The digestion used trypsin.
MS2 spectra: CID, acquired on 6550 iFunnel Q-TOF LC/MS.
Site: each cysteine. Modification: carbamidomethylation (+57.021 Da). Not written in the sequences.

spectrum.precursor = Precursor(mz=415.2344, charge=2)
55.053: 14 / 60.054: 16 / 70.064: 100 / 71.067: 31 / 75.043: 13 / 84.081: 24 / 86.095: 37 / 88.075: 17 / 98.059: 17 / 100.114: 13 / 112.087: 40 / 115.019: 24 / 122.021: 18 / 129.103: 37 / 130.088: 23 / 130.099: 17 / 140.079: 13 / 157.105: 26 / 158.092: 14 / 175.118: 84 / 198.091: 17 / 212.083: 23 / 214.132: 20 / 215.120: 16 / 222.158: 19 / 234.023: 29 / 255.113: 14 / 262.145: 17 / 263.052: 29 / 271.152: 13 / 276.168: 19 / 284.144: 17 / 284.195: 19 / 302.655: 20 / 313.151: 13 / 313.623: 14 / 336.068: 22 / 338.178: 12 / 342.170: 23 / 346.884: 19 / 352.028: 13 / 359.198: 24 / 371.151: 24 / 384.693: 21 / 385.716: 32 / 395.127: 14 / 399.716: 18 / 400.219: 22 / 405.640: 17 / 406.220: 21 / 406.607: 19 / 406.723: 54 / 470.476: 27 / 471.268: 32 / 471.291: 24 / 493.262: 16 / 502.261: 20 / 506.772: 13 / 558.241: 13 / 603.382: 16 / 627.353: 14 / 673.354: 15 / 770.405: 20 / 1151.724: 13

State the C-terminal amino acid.
Arginine, written R.

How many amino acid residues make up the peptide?
8 residues.

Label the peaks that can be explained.
immonium P = 70.064, immonium L/I = 86.095, immonium R-NH3 = 112.087, y1-NH3 = 158.092, y1 = 175.118, b2 = 214.132, b3 = 271.152, y3 = 359.198, precursor-NH3²⁺ = 406.723, b5 = 471.268, y7 = 673.354

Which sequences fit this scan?
RGGSLPSR
How sure: high